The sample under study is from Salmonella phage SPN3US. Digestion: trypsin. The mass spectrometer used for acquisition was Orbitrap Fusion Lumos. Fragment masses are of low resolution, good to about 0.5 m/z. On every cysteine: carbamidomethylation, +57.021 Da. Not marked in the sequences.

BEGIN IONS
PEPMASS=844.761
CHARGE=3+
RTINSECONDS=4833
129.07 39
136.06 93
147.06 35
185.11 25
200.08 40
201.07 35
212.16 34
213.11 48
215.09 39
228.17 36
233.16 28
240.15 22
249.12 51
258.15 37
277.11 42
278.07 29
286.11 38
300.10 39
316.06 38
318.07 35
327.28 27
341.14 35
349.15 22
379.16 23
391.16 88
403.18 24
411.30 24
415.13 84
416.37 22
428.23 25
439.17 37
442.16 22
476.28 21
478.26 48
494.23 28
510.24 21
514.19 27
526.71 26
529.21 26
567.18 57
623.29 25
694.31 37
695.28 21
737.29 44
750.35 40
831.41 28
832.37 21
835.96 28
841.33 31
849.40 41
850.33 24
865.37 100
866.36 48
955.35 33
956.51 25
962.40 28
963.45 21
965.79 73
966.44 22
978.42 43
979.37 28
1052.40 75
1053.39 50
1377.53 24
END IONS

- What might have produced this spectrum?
  1) VDAEVISPDKTPDLPNFAETFAR, 99%

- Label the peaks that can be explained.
  215.09 is b2, 228.17 is y2-18, 258.15 is a3, 286.11 is b3, 415.13 is b4, 476.28 is y4-18, 478.26 is y8^2+, 494.23 is y4, 514.19 is b5, 526.71 is y9^2+, 623.29 is y5, 694.31 is y6, 695.28 is y6 M+1, 841.33 is y7, 955.35 is y8, 956.51 is y8 M+1, 1052.40 is y9, 1053.39 is y9 M+1, 1377.53 is y12

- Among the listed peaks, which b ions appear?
  b2, b3, b4 and b5.

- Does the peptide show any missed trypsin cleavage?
  1 left uncut: after K10.

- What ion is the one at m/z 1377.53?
  The signal at m/z 1377.53 is annotated y12: the last 12 residues (PDLPNFAETFAR), charge 1+.

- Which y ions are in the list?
  y4, y5, y6, y7, y8, y9 and y12.